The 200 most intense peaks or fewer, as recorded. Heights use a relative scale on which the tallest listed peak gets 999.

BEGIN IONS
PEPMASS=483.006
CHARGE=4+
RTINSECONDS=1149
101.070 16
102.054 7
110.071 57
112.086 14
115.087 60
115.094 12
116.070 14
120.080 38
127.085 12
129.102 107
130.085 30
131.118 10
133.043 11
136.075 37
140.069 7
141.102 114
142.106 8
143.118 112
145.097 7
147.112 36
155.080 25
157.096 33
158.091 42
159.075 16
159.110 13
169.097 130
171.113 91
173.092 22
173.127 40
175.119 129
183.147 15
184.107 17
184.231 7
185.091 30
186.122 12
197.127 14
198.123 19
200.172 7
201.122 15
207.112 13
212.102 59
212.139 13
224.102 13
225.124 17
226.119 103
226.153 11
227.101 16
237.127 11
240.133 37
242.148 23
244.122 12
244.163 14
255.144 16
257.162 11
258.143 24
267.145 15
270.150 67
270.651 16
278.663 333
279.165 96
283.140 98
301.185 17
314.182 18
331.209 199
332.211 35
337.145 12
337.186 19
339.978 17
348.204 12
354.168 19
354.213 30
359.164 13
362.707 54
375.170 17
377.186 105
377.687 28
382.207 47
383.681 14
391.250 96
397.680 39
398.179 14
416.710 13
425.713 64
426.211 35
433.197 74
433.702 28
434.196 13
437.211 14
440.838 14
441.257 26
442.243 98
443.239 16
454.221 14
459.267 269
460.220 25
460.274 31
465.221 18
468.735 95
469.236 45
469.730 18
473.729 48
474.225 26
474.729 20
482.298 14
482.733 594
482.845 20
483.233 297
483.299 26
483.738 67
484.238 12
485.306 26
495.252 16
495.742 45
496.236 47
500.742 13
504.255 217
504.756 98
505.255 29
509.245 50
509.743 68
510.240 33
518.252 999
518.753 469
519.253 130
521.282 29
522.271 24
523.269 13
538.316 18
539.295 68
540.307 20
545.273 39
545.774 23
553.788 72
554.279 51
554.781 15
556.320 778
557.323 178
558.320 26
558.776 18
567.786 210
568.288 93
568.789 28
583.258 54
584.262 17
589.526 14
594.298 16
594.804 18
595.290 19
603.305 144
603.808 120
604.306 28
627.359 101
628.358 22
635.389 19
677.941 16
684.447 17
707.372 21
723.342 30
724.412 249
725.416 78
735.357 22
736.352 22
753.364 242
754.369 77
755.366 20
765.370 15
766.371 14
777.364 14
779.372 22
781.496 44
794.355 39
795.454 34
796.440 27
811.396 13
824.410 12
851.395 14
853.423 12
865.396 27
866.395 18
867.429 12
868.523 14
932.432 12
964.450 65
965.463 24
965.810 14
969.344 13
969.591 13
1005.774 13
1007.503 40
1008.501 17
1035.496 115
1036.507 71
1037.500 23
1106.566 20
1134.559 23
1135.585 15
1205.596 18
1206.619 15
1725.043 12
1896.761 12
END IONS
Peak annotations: 101.070: imm. Q, 110.071: imm. H, 112.086: imm. R-17, 129.102: internal GV-28, 141.102: internal AP-28, 142.106: internal AP-28+i, 143.118: a2, 157.096: internal GV, 158.091: y1-17, 169.097: internal AP, 171.113: b2, 173.127: internal LS-28, 175.119: y1, 184.107: internal PN-28, 198.123: internal PQ-28, 201.122: internal LS, 212.102: internal PN, 226.119: internal PQ, 240.133: b3-18, 242.148: internal AVA, 257.162: y2-17, 258.143: b3, 270.150: y5-17^2, 270.651: y5-17^2+i, 278.663: y5^2, 279.165: y5^2+i, 283.140: internal PNA, 314.182: y6^2, 331.209: y3, 332.211: y3+i, 337.186: internal APAP, 359.164: internal RSD, 362.707: y7^2, 377.186: b7^2, 377.687: b7^2+i, 382.207: internal PNAV, 416.710: b8-18^2, 425.713: b8^2, 426.211: b8^2+i, 441.257: y4-18, 442.243: y4-17, 459.267: y4, 460.274: y4+i, 473.729: b9-18^2, 509.245: b10-18^2, 509.743: b10-17^2, 510.240: b10-17^2+i, 518.252: b10^2, 518.753: b10^2+i, 519.253: b10^2+2i, 539.295: y5-17, 540.307: y11^2, 556.320: y5, 557.323: y5+i, 558.776: b11-18^2, 567.786: b11^2, 568.288: b11^2+i, 568.789: b11^2+2i, 594.298: b12-18^2, 594.804: b12-18^2+i, 603.305: b12^2, 603.808: b12^2+i, 604.306: b12^2+2i, 627.359: y6, 628.358: y6+i, 724.412: y7, 725.416: y7+i, 735.357: b7-18, 753.364: b7, 754.369: b7+i, 755.366: b7+2i, 795.454: y8, 964.450: b9, 1007.503: a10, 1008.501: a10+i, 1035.496: b10, 1036.507: b10+i, 1106.566: a11, 1134.559: b11, 1205.596: b12
Hits:
1. GLSHRSDPNAVAPAPQGVR (prob. 0.99)
PTMs: none | Share of listed intensity explained: 67% | Bond coverage: 13 of 18 | Observed mass: 1927.995 Da | Order not fixed by the main ion series: G1-L2, H4-D7, G17-V18

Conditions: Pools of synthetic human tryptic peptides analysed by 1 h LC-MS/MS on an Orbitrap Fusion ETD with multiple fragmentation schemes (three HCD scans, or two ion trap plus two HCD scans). Experimental condition: run type: standard. Precursor fragmentation: HCD. Source: synthetic peptides.